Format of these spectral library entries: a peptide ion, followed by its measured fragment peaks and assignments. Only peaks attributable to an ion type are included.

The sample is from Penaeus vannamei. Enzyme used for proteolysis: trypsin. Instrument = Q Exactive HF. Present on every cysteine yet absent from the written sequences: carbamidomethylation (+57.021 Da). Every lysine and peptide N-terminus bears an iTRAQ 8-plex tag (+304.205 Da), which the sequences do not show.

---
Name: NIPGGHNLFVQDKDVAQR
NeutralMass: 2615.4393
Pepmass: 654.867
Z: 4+
m_z: [419.25, 497.77, 110.07, 532.34, 175.12, 743.43, 473.28, 440.75, 755.42, 554.31, 504.34, 510.81, 681.89, 868.98, 696.04, 811.96, 695.71, 374.21, 632.35, 650.61, 463.21, 200.14, 1043.06, 588.31, 212.10, 252.11, 576.29, 623.83, 155.08, 860.46, 228.13, 303.17, 489.25]
rel_int: [1000, 862, 779, 668, 652, 404, 385, 372, 352, 277, 264, 237, 228, 218, 209, 198, 138, 137, 136, 123, 116, 110, 104, 102, 100, 83, 79, 73, 63, 58, 56, 54, 53]
ion: ["b1", "b7^2", "Imm-H", "b2", "y1", "b5", "y4", "b6^2", "y10^2", "b8^2", "a2", "y6^2", "y9^2", "y12^2", "y16^3 iso1", "y11^2", "y16^3", "y3", "y8^2", "precursor-NH3^4", "int. PGGHN", "int. NL-CO", "y16^2", "y5", "int. PGG", "int. HN", "int. PGGHNL", "y8-NH3^2", "int. PG", "y12-NH3^2", "int. NL", "y2", "b7-NH3^2"]
Confidence: 99%

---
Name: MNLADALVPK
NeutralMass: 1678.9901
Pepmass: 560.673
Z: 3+
m_z: [548.37, 920.48, 274.69, 451.32, 849.44, 550.29, 1033.56, 663.38, 436.25, 305.21, 734.41, 647.44, 635.39, 300.16, 1005.57, 892.49, 187.07, 530.36, 104.05, 258.11, 185.13]
rel_int: [1000, 531, 482, 430, 384, 226, 213, 150, 137, 115, 63, 45, 43, 42, 36, 30, 27, 27, 20, 18, 16]
ion: ["y2", "b6", "y2^2", "y1", "b5", "b2", "b7", "b3", "b1", "tag ion", "b4", "y3", "a3", "int. LAD", "a7", "a6", "int. AD", "y2-H2O", "Imm-M", "int. ADA", "int. LA"]
Confidence: 99%

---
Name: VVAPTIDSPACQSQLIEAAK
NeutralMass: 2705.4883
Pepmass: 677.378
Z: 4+
m_z: [451.32, 574.39, 503.35, 404.28, 522.35, 722.44, 593.39, 427.22, 772.49, 835.52, 754.48, 704.43, 133.04, 1087.62, 1000.60, 672.28, 101.07, 1069.62, 102.06, 329.13, 810.43, 544.22, 948.60, 885.58]
rel_int: [1000, 858, 510, 493, 453, 376, 315, 188, 167, 150, 141, 130, 129, 107, 101, 97, 96, 93, 92, 91, 84, 68, 66, 59]
ion: ["y1", "b3", "b2", "b1", "y2", "y4", "y3", "int. PTID", "b5", "y5", "b5-H2O", "y4-H2O", "Imm-C(cam)", "b8", "b7", "int. PACQSQ", "Imm-Q", "b8-H2O", "Imm-E", "int. PAC", "y12^2", "int. PACQS", "y6", "b6"]
Confidence: 99%